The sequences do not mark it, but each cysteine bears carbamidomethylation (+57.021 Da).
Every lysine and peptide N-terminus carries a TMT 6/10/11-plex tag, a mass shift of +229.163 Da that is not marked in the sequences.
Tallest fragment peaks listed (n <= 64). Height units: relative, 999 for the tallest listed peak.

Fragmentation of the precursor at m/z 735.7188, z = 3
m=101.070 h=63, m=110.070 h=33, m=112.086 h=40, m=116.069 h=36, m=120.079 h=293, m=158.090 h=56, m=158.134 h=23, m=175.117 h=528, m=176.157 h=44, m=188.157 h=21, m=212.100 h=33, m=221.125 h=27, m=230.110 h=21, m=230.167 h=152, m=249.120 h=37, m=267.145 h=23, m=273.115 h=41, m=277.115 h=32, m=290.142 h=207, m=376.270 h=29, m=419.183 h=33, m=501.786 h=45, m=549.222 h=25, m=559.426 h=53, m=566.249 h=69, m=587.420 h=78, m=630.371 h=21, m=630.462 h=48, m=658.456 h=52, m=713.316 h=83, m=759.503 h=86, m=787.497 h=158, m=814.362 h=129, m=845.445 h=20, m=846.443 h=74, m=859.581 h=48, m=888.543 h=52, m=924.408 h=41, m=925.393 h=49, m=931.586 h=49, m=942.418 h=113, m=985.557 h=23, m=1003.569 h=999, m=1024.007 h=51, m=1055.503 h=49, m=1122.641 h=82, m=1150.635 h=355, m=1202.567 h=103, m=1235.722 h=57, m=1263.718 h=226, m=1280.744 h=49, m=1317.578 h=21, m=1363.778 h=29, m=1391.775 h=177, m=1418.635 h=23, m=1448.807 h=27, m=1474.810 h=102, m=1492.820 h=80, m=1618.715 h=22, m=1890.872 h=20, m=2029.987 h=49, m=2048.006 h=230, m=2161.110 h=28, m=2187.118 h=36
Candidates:
#1 KAETDFLQTFFEDR	0.99
Chemical formula: C95[13C]8H155N21[15N]2O30 | Theoretical neutral mass: 2204.1519 Da | Error: -7.9 ppm | Intensity explained: 83% | Bond coverage: 13 of 13 | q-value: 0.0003
Explained peaks: 175.117 y1; 290.142 y2; 419.183 y3; 566.249 y4; 713.316 y5; 814.362 y6; 942.418 y7; 1055.503 y8; 1202.567 y9; 1418.635 y11; 1618.715 y13; 587.420 b1; 658.456 b2; 787.497 b3; 888.543 b4; 1003.569 b5; 1150.635 b6; 1263.718 b7; 1391.775 b8; 1492.820 b9; 158.090 y1-NH3; 273.115 y2-NH3; 549.222 y4-NH3; 924.408 y7-H2O; 925.393 y7-NH3; 985.557 b5-H2O; 1474.810 b9-H2O; 559.426 a1; 630.462 a2; 759.503 a3; 1122.641 a6; 1235.722 a7; 1363.778 a8; 212.100 internal QT-H2O; 221.125 internal TF-CO; 230.110 internal QT; 249.120 internal TF; 277.115 internal FE; 101.070 imm. Q; 112.086 imm. R-NH3; 120.079 imm. F; 230.167 cleaved tag

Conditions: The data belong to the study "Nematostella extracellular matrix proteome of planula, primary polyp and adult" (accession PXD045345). The biological source of the sample is Nematostella vectensis. Conditions of this sample: material: decellularized mesoglea (extracellular matrix). Enzyme: trypsin. The spectra were recorded on Q Exactive.